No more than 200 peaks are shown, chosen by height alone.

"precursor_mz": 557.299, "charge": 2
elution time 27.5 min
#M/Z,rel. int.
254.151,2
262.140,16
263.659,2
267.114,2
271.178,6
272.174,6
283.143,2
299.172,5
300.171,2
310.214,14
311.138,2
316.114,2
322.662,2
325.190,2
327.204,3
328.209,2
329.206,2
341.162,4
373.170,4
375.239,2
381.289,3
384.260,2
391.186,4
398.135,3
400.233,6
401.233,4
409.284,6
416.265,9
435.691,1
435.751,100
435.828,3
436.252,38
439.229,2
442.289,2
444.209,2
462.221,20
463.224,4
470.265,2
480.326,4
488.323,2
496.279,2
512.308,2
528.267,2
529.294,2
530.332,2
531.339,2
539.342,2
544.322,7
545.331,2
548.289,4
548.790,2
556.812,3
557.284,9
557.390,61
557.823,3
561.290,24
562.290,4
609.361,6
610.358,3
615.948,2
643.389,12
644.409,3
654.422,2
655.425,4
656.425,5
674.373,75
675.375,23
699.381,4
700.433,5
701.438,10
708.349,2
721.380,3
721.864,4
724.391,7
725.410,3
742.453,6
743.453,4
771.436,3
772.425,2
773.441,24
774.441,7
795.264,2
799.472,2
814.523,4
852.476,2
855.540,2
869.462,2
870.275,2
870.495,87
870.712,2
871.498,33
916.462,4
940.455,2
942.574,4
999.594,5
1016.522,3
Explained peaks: 435.751 = y8 2+; 870.495 = y8; 674.373 = y6; 436.252 = y8 2+ isotope; 871.498 = y8 isotope; 773.441 = y7; 561.290 = y5; 675.375 = y6 isotope; 462.221 = y4; 262.140 = y2; 310.214 = internal PVL; 774.441 = y7 isotope; 409.284 = internal PVLV; 609.361 = internal PVLVAE; 463.224 = y4 isotope; 562.290 = y5 isotope; 391.186 = y3; 373.170 = y3-H2O; 341.162 = b3; 316.114 = internal AED; 444.209 = y4-H2O
Proposed sequence: GWPVLVAEDK (99%)
PTMs: none; Molecular formula: C52H80N12O15; Calculated mass: 1112.5866 Da; Share of listed intensity explained: 62%; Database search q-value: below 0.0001; Protein: Uncharacterized protein (MXAN_2602, Q1D952); Position in protein: 181-190; Precursor neutral mass: 1112.583 Da; Order not shown by the fragments: G1-W2, D9-K10

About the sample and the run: The sample material stems from Myxococcus xanthus DK 1622. Experimental condition: strain: DK1622 background; material: cells. Digest: trypsin. The measurements used Orbitrap Exploris 480 as the mass spectrometer and HCD for fragmentation.